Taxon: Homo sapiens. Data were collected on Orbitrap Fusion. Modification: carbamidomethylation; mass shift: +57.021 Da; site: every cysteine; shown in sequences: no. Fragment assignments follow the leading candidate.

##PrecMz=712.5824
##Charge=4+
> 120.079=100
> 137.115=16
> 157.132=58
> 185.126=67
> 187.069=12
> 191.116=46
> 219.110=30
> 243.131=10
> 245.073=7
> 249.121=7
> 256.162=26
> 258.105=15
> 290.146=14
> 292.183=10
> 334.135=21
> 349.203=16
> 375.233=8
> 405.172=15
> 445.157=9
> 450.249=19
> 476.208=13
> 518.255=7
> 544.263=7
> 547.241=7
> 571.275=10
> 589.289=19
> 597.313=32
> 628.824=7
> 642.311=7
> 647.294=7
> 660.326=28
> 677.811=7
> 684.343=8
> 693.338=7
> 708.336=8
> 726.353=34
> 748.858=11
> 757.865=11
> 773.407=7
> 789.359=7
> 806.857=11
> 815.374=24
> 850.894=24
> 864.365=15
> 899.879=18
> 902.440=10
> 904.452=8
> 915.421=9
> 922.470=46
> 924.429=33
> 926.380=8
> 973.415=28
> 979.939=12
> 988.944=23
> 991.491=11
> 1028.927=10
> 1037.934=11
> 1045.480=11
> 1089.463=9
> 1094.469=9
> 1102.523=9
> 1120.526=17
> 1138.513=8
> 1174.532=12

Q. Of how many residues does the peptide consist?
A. 25 residues in total.

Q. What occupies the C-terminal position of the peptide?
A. Lysine (K).

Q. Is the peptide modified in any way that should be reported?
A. Yes. To be listed: a heavy SILAC label on K15, phosphorylation on S17 and a heavy SILAC label on K25.

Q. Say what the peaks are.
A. 120.079 = imm F | 185.126 = b2 | 157.132 = a2 | 922.470 = y8 | 191.116 = internal AF-CO | 726.353 = y6 | 924.429 = y16-H3PO4²⁺ | 597.313 = y5 | 219.110 = internal AF | 973.415 = y16²⁺ | 660.326 = b7 | 256.162 = b3 | 815.374 = b15²⁺ | 850.894 = y15-H3PO4²⁺ | 988.944 = y17-H3PO4²⁺ | 334.135 = internal FAD | 450.249 = y4 | 589.289 = b6 | 899.879 = y15²⁺ | 137.115 = y1-H2O | 349.203 = y3 | 258.105 = internal ADA | 864.365 = y14²⁺ | 405.172 = internal AFAD | 290.146 = internal AAF | 187.069 = internal AD | 1037.934 = y17²⁺ | 991.491 = y9-H3PO4 | 757.865 = y13-H3PO4²⁺ | 1045.480 = y18-H3PO4²⁺ | 806.857 = y13²⁺ | 902.440 = b9 | 243.131 = internal LE | 1028.927 = y17-H2O²⁺ | 292.183 = y2 | 571.275 = b6-H2O | 1102.523 = b11-H2O | 1089.463 = y9 | 1094.469 = y18²⁺ | 1138.513 = y20-H3PO4²⁺ | 904.452 = y8-H2O | 249.121 = internal FT | 245.073 = internal DE | 642.311 = b7-H2O | 693.338 = y12-H3PO4²⁺ | 773.407 = b8 | 677.811 = y11²⁺ | 628.824 = y11-H3PO4²⁺

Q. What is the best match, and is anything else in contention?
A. LAAFADALEFADEEK[Label:13C(6)15N(2)]ES[Phospho]PVEFTGHK[Label:13C(6)15N(2)] (very high, 99%)

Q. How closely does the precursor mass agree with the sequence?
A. -0.6 ppm, based on a calculated m/z of 712.5828.